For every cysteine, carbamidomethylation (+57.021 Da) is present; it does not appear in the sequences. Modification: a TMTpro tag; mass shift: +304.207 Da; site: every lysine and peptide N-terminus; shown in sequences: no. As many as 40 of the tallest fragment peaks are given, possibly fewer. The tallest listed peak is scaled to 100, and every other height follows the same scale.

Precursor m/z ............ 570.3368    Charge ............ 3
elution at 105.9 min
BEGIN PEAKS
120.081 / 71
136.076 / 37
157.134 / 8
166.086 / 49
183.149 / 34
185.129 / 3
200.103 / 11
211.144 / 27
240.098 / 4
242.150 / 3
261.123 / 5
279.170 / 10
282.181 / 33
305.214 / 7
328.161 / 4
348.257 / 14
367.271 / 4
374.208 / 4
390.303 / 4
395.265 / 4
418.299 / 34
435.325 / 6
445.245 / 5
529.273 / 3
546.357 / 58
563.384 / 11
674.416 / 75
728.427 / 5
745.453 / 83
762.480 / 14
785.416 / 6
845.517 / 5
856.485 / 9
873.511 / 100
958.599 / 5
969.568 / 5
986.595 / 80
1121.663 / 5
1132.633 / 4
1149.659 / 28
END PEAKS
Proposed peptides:
* LQQAQLYPIAIF (near certain, 99%)
Mass error: +0.1 ppm
Bonds covered: 9 of 11
Protein: Disks large homolog 3 (Dlg3, Q62936)
Taxon: Rattus norvegicus
Observed mass: 1707.989 Da
Cleavage: one end was not made by the enzyme
Assigned peaks:
- 120.081: immonium F
- 136.076: immonium Y
- 157.134: int. IA-CO
- 166.086: y1
- 183.149: int. PI-CO
- 185.129: int. IA
- 200.103: int. QA
- 211.144: int. PI
- 242.150: int. QL
- 261.123: int. YP
- 279.170: y2
- 282.181: int. PIA
- 305.214: intact tag
- 328.161: int. QQA
- 374.208: int. LYP
- 390.303: a1
- 395.265: int. PIAI
- 418.299: b1
- 445.245: int. YPIA
- 546.357: b2
- 674.416: b3
- 728.427: b4-NH3
- 745.453: b4
- 845.517: a5
- 856.485: b5-NH3
- 873.511: b5
- 958.599: a6
- 969.568: b6-NH3
- 986.595: b6
- 1121.663: a7
- 1132.633: b7-NH3
- 1149.659: b7

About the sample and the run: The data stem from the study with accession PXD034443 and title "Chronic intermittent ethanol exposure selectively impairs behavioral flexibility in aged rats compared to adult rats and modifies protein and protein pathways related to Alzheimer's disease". Sampled organism(s): Rattus norvegicus. The digest was prepared with trypsin. The spectra were recorded on Q Exactive HF.